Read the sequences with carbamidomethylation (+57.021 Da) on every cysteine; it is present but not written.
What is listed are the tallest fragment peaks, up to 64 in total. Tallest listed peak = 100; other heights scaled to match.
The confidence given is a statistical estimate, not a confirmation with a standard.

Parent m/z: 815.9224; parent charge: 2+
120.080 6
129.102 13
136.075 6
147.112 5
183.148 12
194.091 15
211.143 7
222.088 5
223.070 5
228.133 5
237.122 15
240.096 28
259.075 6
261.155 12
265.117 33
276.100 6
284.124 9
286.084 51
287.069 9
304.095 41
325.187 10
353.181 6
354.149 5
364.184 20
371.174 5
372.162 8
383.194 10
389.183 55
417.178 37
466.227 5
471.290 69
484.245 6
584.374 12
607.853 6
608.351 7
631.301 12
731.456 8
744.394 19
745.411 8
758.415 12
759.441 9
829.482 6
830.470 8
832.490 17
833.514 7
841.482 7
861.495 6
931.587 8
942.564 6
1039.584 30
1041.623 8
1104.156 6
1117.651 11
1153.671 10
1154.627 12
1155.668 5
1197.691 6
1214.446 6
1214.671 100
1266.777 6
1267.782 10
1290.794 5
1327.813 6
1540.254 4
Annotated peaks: y1 (147.11); y2 (261.16); y4 (471.29); y5 (584.37); y7 (832.49); y11 (1214.67); b2 (304.10); b3 (417.18); y1-H2O (129.10); b2-CH4SO (240.10); b2-H2O (286.08); b2-NH3 (287.07); b3-CH4SO (353.18); a2 (276.10); a3 (389.18); int. LP-CO (183.15); int. LP (211.14); int. NL (228.13); int. PGE (284.12); int. NLP (325.19); int. PGEVTF (631.30); imm. F (120.08)
Likeliest peptide: (+42.01)-M(+15.99)NLPGEVTFLPLNK
Assignment confidence: high, 90%
Modified residues: acetylation on the N-terminus and oxidation on M1 | Elemental formula: C74H119N17O22S | Monoisotopic mass: 1629.8436 Da | Error: -8.2 ppm | Intensity explained: 57% | From protein: Structural maintenance of chromosomes protein 3 (SMC3, Q9UQE7) | Residues: 579-592

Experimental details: Sample species: Homo sapiens. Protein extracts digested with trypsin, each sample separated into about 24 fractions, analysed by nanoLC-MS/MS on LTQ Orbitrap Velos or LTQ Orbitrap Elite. Digestion protease: trypsin. Fragmentation mode: HCD.